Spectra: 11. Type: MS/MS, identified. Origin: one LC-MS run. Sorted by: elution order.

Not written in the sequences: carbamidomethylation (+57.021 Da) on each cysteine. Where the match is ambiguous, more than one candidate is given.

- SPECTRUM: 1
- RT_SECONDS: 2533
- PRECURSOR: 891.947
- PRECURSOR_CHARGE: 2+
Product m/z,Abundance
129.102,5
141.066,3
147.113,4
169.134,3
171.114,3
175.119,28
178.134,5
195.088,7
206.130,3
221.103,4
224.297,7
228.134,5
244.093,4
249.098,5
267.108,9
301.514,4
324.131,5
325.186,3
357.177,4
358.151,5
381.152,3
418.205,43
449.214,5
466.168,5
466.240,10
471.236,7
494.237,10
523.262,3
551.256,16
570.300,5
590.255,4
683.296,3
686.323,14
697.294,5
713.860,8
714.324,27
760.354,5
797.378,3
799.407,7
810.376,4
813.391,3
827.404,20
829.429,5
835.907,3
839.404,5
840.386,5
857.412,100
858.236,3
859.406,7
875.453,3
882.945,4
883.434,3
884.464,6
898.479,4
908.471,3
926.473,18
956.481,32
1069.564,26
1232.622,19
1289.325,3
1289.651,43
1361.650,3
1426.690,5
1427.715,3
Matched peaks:
171.114: internal GL
175.119: y1
195.088: internal HG
228.134: b2
244.093: internal NE
249.098: internal EH-H2O
267.108: internal EH
324.131: internal EHG
325.186: internal PGLG
357.177: b3
358.151: internal HGY
381.152: internal NEH
418.205: y4
466.240: a4
471.236: internal HGYI
494.237: b4
523.262: a5
551.256: b5
590.255: y6
686.323: a6
697.294: b6-NH3
713.860: y14 2+
714.324: b6
760.354: y8
799.407: a7
810.376: b7-NH3
827.404: b7
839.404: y9-H2O
840.386: y9-NH3
857.412: y9
882.945: precursor-H2O 2+
883.434: precursor-NH3 2+
898.479: a8
908.471: b8-H2O
926.473: b8
956.481: y10
1069.564: y11
1232.622: y12
1289.651: y13
Proposed peptide: LNEHGYIVPGLGDAGDR [99%]

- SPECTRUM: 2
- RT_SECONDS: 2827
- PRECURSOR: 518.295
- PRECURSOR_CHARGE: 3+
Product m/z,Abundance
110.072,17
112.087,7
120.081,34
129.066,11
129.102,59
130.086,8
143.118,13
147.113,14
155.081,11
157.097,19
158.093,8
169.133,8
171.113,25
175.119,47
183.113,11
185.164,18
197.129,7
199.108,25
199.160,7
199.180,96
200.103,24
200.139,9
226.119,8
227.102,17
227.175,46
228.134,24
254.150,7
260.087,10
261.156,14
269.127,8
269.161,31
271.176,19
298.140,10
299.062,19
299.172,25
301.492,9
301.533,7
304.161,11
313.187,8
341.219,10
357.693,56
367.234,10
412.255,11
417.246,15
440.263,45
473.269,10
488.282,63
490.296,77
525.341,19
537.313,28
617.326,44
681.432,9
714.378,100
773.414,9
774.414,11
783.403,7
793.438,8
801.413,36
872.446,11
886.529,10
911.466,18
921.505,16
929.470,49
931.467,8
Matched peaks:
112.087: Imm-R-NH3
129.066: internal GA
129.102: internal VG-CO
143.118: internal AV-CO
157.097: internal VG
158.093: y1-NH3
171.113: internal AV
175.119: y1
199.108: internal PE-CO
199.180: a2
200.103: internal GAA
227.102: internal PE
227.175: b2
228.134: internal VGA
298.140: internal PEA
299.172: internal VGAA
304.161: y2
341.219: internal LVGA
357.693: y6 2+
417.246: y3
488.282: y4
525.341: b6
617.326: y5
681.432: b8
714.378: y6
783.403: y7-H2O
801.413: y7
872.446: y8
911.466: y9-H2O
929.470: y9
Proposed peptide: LLVGAAVGASPEALER [99%]

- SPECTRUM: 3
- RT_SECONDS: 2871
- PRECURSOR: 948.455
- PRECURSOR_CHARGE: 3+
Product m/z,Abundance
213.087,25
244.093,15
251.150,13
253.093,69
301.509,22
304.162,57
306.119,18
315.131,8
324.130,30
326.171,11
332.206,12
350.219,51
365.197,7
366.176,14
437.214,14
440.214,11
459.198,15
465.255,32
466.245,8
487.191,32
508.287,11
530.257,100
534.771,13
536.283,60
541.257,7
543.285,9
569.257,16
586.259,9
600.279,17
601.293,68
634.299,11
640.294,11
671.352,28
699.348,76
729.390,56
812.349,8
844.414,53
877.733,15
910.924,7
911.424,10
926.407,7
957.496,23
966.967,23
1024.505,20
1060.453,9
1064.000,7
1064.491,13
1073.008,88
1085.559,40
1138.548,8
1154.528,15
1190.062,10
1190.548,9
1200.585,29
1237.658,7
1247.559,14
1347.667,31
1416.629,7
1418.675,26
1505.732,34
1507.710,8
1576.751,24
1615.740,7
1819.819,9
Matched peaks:
213.087: internal PD
244.093: internal NE
251.150: internal LH
253.093: internal HD
304.162: y2
315.131: internal NEA
324.130: internal HDA
326.171: internal PDL
332.206: b3-H2O
350.219: b3
365.197: y6 2+
366.176: internal LHD
437.214: internal LHDA
440.214: internal PDLN
465.255: b4
487.191: internal HDAY
508.287: a5
530.257: y4
534.771: y9-NH3 2+
536.283: b5
543.285: y9 2+
569.257: internal PDLNE
601.293: y5
634.299: b11 2+
640.294: internal PDLNEA
671.352: a6
699.348: b6
729.390: y6
844.414: y7
877.733: y23 3+
911.424: b8
957.496: y8
966.967: y17 2+
1024.505: b9
1064.000: y19-H2O 2+
1064.491: y19-NH3 2+
1073.008: y19 2+
1085.559: y9
1138.548: b10
1154.528: y20 2+
1190.062: y21 2+
1200.585: y10
1247.559: y22 2+
1347.667: y11
1418.675: y12
1505.732: y13
1576.751: y14
1819.819: y16
Proposed peptide: VLHDAYPDLNEASAFDQIDKAPEER [99%]

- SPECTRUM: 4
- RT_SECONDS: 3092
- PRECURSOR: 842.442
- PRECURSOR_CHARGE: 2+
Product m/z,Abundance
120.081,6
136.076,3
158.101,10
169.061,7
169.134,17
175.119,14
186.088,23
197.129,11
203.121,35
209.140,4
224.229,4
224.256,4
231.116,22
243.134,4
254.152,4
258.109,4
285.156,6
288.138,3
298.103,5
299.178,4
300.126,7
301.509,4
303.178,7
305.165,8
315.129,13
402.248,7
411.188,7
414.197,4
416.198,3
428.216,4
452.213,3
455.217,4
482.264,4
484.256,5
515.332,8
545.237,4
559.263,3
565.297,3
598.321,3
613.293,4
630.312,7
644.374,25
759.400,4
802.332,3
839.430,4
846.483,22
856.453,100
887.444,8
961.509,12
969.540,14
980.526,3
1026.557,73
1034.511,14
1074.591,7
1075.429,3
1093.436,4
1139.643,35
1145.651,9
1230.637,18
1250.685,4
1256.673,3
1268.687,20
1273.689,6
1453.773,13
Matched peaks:
175.119: y1
186.088: internal GQ
203.121: a2
231.116: b2
243.134: internal EL
258.109: internal QE
285.156: internal VGQ
288.138: b3
303.178: y2
315.129: internal GQE
402.248: y3
414.197: internal VGQE
416.198: b4
428.216: internal GQEL
455.217: internal LPDE
515.332: y4
545.237: b5
644.374: y5
759.400: y6
839.430: y7-NH3
856.453: y7
969.540: y8
1026.557: y9
1139.643: y10
1250.685: y11-H2O
1268.687: y11
1453.773: y13
Proposed peptide: MVGQELGLPDEIVQR [99%]

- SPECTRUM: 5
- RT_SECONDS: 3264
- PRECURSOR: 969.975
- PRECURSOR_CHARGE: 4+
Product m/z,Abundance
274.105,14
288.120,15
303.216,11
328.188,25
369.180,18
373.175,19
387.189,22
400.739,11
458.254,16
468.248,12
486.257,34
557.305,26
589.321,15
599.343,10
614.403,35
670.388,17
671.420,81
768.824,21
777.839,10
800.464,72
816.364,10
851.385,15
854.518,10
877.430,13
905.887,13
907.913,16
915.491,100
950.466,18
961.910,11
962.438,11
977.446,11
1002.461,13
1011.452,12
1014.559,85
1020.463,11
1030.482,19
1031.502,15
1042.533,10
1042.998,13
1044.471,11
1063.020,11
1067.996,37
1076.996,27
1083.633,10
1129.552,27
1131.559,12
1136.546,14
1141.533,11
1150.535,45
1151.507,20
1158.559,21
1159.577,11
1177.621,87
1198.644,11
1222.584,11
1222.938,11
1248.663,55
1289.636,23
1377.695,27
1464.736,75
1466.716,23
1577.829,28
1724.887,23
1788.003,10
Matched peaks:
274.105: internal DSA
288.120: internal SEA
303.216: y2
328.188: b3
387.189: internal LDSA
400.739: y7 2+
458.254: y8 2+
468.248: b5-H2O
486.257: b5
589.321: y10 2+
599.343: b6
614.403: y5
670.388: b7
671.420: y6
800.464: y7
915.491: y8
1011.452: b20-H2O 2+
1014.559: y9
1020.463: b20 2+
1067.996: b21-H2O 2+
1076.996: b21 2+
1141.533: b22-H2O 2+
1150.535: b22 2+
1159.577: b12-H2O
1177.621: y10
1248.663: y11
1377.695: y12
1464.736: y13
1577.829: y14
1724.887: y15
Proposed peptide: VLDSAIANAAHNYDHSDASSLFISEAYVDEGPTLKR [90%]

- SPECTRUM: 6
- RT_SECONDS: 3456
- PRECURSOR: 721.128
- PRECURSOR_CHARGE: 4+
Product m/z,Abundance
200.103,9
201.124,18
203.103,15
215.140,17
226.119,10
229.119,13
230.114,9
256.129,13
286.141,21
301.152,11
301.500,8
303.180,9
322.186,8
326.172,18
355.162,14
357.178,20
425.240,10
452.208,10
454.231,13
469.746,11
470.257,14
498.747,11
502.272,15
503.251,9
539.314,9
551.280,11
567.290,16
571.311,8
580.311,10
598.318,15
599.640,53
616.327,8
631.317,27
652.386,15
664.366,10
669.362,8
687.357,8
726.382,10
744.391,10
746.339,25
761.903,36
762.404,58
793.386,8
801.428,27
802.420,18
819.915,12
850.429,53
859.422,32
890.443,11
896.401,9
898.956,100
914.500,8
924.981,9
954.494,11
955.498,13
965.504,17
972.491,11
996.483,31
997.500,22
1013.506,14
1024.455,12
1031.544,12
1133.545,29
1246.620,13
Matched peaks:
200.103: internal AQ
201.124: internal LD-CO
203.103: b2
215.140: internal TL
226.119: internal PQ
229.119: internal LD
230.114: internal QT
256.129: b3-H2O
286.141: internal GLD
301.152: internal TAQ
303.180: y2
326.172: internal DLP
355.162: internal PQE
357.178: internal QEV
454.231: internal PQEV
498.747: y8 2+
502.272: y4
503.251: b5
551.280: internal PPQEV
567.290: y14 3+
598.318: b6-H2O
599.640: y15 3+
616.327: b6
631.317: y5
664.366: internal PPQEVL
669.362: b7-H2O
687.357: b7
726.382: b8-H2O
744.391: b8
746.339: y6
793.386: y13-NH3 2+
850.429: y14 2+
859.422: y7
890.443: y15-NH3 2+
898.956: y15 2+
954.494: b10-H2O
955.498: y16 2+
972.491: b10
996.483: y8
1133.545: y9
1246.620: y10
Proposed peptide: TTAQTLAGLDLPPQEVLHHLDEQAQR [99%]

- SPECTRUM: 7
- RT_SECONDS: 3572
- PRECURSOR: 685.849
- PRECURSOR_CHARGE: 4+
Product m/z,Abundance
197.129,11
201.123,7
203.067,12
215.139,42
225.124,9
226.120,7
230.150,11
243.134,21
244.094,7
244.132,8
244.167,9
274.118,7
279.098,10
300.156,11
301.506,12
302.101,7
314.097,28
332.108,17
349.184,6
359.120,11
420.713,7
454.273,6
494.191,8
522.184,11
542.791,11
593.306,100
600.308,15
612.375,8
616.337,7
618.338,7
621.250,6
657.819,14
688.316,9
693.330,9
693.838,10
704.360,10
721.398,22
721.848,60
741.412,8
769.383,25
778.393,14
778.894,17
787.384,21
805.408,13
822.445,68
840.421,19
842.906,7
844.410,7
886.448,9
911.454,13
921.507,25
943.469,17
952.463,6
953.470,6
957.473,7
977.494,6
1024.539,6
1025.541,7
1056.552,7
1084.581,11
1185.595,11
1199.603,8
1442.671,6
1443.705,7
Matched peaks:
201.123: internal VT
203.067: b2
215.139: internal EI-CO
225.124: internal EI-H2O
230.150: internal TK
243.134: internal EI
244.094: internal GAD
279.098: internal DY
300.156: internal GLE
314.097: b3-H2O
332.108: b3
349.184: y3
359.120: internal GADD
542.791: y9 2+
593.306: y5
600.308: y10 2+
657.819: y11 2+
688.316: b6
693.330: y12 2+
704.360: y6-NH3
721.398: y6
721.848: y13 2+
769.383: b7-H2O
778.393: y14 2+
778.894: y14 2+ iso1
787.384: b7
805.408: y7-NH3
822.445: y7
842.906: y15 2+
886.448: b8
921.507: y8
943.469: b9
977.494: y18 2+
1056.552: b10
1084.581: y9
1185.595: b11
1199.603: y10
1442.671: y13
Proposed peptide: DSEIDKVVGLEIGADDYVTKPFSSR [99%]

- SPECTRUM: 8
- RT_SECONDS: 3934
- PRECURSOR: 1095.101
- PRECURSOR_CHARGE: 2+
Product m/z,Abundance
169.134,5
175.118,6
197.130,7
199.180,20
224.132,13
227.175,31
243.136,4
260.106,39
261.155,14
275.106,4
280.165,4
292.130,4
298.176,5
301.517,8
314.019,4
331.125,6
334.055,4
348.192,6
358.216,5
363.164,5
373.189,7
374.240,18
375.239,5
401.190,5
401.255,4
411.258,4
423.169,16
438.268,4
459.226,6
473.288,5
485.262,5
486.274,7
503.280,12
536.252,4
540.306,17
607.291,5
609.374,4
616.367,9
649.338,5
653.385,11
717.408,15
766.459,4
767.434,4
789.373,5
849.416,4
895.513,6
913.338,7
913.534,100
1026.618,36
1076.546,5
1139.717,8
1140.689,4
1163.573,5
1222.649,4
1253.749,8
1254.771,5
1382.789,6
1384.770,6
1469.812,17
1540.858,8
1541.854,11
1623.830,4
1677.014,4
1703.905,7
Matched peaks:
169.134: internal PV-CO
197.130: internal PV
199.180: a2
227.175: b2
243.136: internal LE
260.106: internal MQ
261.155: y3
280.165: internal PVT-H2O
292.130: internal QY
298.176: internal PVT
331.125: internal SEN
358.216: b3
363.164: internal QYA
373.189: internal IMQ
374.240: y4
411.258: internal IPVT
423.169: internal MQY
438.268: internal NIIP
486.274: b4
503.280: y5
536.252: internal IMQY
540.306: internal PVTLE
616.367: y6
649.338: b5
653.385: internal PVTLEL
717.408: y7
913.534: y9
1026.618: y10
1163.573: b10
1253.749: y12
1382.789: y13
1469.812: y14
1540.858: y15
1541.854: y15 iso1
1703.905: y16
Proposed peptide: LIMQYASENIIPVTLELGGK [99%]

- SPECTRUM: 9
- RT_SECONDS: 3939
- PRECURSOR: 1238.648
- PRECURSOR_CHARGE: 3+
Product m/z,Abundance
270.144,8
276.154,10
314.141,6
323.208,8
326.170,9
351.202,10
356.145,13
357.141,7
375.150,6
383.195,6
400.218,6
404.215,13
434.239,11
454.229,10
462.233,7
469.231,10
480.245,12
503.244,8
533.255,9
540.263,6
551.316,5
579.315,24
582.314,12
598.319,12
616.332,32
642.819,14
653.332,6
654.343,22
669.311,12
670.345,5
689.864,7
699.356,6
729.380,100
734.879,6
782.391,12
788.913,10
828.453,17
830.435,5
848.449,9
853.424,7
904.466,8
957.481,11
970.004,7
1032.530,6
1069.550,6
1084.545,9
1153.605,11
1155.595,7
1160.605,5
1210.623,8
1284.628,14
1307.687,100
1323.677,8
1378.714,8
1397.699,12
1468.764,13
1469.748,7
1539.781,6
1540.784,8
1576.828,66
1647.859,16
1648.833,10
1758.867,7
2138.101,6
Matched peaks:
270.144: internal APT
276.154: y2
326.170: internal PVE
351.202: internal PGPV
356.145: internal PEE
357.141: b4-H2O
375.150: b4
400.218: internal ATLN
404.215: y4
454.229: internal PVEGA
469.231: internal LPEE
480.245: internal PGPVE
503.244: b5
533.255: y5
540.263: internal PEELA
579.315: internal PGPVEV
598.319: b6-H2O
616.332: b6
642.819: b12 2+
654.343: y13 2+
669.311: internal PEELAE
689.864: y14 2+
699.356: b13 2+
729.380: y7
734.879: b14 2+
788.913: y16 2+
828.453: y8
957.481: y9
970.004: b19 2+
1069.550: b21 2+
1084.545: b10
1153.605: y11
1155.595: b11
1210.623: y12
1284.628: b12
1307.687: y13
1378.714: y14
1397.699: b13
1468.764: b14
1539.781: b15
1540.784: y31-H2O 2+
1576.828: y16
1647.859: y17
1758.867: y18-NH3
2138.101: b21
Proposed peptide: SESAKLPEELAELAATLNAQAPTAPGPVEVPVEGAKE [99%]

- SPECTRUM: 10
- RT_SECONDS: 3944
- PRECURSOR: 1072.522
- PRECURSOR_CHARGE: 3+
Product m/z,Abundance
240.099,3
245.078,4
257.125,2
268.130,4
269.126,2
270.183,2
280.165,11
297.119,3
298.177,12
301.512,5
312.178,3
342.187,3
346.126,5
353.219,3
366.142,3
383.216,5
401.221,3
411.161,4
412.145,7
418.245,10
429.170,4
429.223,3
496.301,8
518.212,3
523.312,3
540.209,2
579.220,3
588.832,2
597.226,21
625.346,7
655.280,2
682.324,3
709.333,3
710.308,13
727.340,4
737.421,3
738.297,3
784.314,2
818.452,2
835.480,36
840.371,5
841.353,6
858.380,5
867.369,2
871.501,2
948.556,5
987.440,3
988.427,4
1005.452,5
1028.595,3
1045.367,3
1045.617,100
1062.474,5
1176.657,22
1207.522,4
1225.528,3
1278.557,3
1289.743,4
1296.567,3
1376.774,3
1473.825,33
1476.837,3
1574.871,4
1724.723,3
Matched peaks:
240.099: b3-NH3
245.078: internal DE
257.125: b3
280.165: internal PSL-H2O
297.119: b4-NH3
298.177: internal PSL
312.178: y2
342.187: internal LMP
346.126: internal TDE
383.216: y3
411.161: b5-H2O
412.145: b5-NH3
418.245: y7 2+
429.170: b5
496.301: y4
523.312: y9 2+
540.209: b6-NH3
588.832: y10 2+
597.226: b7-NH3
625.346: y5
709.333: b8-H2O
710.308: b8-NH3
727.340: b8
737.421: y13 2+
818.452: y7-NH3
835.480: y7
840.371: b9-H2O
841.353: b9-NH3
858.380: b9
948.556: y8
987.440: b10-H2O
988.427: b10-NH3
1005.452: b10
1028.595: y9-NH3
1045.617: y9
1062.474: b11
1176.657: y10
1207.522: b12-H2O
1225.528: b12
1278.557: b13-H2O
1289.743: y11
1296.567: b13
1376.774: y12
1473.825: y13
1574.871: y14
1724.723: b17-H2O
Proposed peptide: QGAGDQGLMFGYATDETPSLMPLPIELAHR [99%]

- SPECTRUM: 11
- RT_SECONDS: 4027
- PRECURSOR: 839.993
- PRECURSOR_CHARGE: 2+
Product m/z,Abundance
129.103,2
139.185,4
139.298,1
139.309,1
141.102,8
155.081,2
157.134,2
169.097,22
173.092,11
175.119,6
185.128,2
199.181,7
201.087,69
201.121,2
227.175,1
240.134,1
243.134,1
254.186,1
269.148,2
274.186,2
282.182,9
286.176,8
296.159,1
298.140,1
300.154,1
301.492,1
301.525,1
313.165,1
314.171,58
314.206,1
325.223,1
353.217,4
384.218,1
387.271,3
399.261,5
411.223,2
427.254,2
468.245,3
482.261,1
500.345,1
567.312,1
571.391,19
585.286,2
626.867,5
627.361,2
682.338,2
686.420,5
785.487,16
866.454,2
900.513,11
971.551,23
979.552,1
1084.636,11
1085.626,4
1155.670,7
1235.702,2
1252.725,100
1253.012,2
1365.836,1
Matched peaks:
141.102: internal PA-CO
157.134: internal AI-CO
169.097: internal PA
173.092: a2
175.119: y1
185.128: internal AI
199.181: internal LI-CO
201.087: b2
227.175: internal LI
243.134: internal EL
274.186: y2
282.182: internal IPA
286.176: a3
296.159: b3-H2O
300.154: internal IAD
314.171: b3
353.217: internal PAIA
387.271: y3
399.261: a4
427.254: b4
468.245: internal PAIAD
567.312: internal PAIADV
571.391: y5
626.867: y12 2+
686.420: y6
785.487: y7
900.513: y8
971.551: y9
1084.636: y10
1155.670: y11
1235.702: y12-NH3
1252.725: y12
Proposed peptide: AELIPAIADVDAILVR [99%]

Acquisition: The sample derives from Streptomyces peucetius subsp. caesius. Digested with trypsin. Instrument = Q Exactive HF; fragmentation = HCD.